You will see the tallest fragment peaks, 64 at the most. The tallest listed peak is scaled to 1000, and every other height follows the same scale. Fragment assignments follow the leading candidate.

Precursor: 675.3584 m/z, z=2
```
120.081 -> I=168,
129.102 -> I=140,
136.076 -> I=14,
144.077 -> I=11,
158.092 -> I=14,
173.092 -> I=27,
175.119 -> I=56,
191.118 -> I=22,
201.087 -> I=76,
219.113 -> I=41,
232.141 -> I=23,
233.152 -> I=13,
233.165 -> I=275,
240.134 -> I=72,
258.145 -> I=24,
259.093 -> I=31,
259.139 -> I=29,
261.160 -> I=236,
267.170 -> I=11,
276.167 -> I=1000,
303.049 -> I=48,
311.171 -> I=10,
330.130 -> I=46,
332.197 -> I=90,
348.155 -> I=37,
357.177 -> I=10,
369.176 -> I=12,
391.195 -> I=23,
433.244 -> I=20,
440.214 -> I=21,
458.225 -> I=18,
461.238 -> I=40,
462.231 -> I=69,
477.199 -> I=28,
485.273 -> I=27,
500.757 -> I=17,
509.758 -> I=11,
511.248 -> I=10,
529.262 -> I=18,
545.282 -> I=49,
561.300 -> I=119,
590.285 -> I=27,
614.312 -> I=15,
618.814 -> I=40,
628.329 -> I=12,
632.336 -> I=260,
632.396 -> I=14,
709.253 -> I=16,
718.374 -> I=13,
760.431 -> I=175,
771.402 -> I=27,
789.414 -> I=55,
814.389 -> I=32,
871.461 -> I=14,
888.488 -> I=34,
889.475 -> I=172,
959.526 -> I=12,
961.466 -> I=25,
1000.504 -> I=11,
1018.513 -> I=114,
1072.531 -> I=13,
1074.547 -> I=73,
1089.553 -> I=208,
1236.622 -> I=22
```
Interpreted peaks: 175.119 (y1 +R); 276.167 (y2 +T); 391.195 (y3 +D); 462.231 (y4 +A); 561.300 (y5 +V); 632.336 (y6 +A); 760.431 (y7 +K); 889.475 (y8 +E); 1018.513 (y9 +E); 509.758 (y9(2+)); 1089.553 (y10 +A); 545.282 (y10(2+)); 1236.622 (y11 +F); 618.814 (y11(2+)); 261.160 (b2 +LF); 332.197 (b3 +A); 461.238 (b4 +E); 590.285 (b5 +E); 718.374 (b6 +K); 789.414 (b7 +A); 888.488 (b8 +V); 959.526 (b9 +A); 1074.547 (b10 +D); 158.092 (y1-NH3); 259.139 (y2-NH3); 1000.504 (y9-H2O); 500.757 (y9-H2O(2+)); 1072.531 (y10-NH3); 771.402 (b7-H2O); 871.461 (b8-NH3); 529.262 (b10-NH3(2+)); 233.165 (a2); 433.244 (a4); 173.092 (internal-AE-CO); 191.118 (internal-FA-CO); 201.087 (internal-AE); 219.113 (internal-FA); 240.134 (internal-EK-H2O); 258.145 (internal-EK); 259.093 (internal-EE); 330.130 (internal-AEE); 348.155 (internal-FAE); 357.177 (internal-AVAD); 458.225 (internal-AEEK); 477.199 (internal-FAEE); 120.081 (imm F)
Leading candidate: LFAEEKAVADTR
Certainty: 99%
Alternatives: none found
Modified residues: none
Elemental formula: C59H96N16O20
Precursor error: +2.6 ppm
Share of listed intensity explained: 90%
Cleavages seen: 11 of 11
Organism: Homo sapiens

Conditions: Biological source: Homo sapiens. Sample conditions: material: organoid conditioned medium; treatment: forskolin; dose: 10 µM; time: 24 h secretion after 5 days differentiation; extract: 10 kDa filtrate, endogenous peptides. Protease for the digest: trypsin. MS2 spectra: HCD, acquired on Q Exactive HF.